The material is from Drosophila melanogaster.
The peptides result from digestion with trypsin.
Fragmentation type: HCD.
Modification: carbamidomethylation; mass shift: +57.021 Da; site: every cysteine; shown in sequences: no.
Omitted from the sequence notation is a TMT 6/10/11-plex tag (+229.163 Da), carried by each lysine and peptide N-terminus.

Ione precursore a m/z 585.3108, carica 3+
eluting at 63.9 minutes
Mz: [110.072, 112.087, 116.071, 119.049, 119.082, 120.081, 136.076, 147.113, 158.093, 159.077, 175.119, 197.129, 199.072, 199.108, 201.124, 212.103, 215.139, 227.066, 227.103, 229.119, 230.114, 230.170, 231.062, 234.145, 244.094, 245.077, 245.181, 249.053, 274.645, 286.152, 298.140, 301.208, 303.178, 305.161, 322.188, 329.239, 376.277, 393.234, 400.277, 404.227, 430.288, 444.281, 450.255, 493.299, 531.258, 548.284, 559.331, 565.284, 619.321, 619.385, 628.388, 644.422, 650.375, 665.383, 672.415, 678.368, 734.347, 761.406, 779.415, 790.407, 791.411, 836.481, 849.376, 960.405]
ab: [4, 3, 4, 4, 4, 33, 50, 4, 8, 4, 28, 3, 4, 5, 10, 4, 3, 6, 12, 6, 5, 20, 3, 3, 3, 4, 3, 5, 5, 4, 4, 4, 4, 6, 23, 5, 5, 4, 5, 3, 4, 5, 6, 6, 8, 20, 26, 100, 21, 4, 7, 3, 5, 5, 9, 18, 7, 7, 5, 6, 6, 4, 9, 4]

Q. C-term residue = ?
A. Arginine (R).

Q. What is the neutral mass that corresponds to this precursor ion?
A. The value is 1752.911 Da, the product of (m/z − 1.00728) and 3.

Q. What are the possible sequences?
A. VTEIYEGTSEIQR (99%)

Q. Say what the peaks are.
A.
mz,ion
175.12,y1
303.18,y2
790.41,y7
329.24,b1
430.29,b2
559.33,b3
672.42,b4
158.09,y1-NH3
286.15,y2-NH3
644.42,a4
112.09,imm(R-NH3)
136.08,imm(Y)
230.17,intact tag
791.41,y7 isotope

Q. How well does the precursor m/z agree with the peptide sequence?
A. The deviation from the calculated m/z of 585.3105 is +0.5 ppm.

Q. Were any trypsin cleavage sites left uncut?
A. None present.

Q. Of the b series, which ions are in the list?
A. b1, b2, b3 and b4.